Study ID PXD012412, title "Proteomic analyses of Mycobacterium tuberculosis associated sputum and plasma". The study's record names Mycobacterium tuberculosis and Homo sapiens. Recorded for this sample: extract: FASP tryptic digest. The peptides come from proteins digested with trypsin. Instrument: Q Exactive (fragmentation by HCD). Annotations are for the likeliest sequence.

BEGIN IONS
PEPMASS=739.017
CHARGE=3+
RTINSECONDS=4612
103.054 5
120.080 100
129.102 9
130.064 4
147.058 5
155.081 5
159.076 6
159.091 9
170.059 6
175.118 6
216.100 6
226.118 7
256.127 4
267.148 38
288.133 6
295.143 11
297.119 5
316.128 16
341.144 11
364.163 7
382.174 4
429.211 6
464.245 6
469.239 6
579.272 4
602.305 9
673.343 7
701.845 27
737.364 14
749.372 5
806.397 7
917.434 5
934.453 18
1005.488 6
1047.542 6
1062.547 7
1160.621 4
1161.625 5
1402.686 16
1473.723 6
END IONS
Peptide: no peptide assigned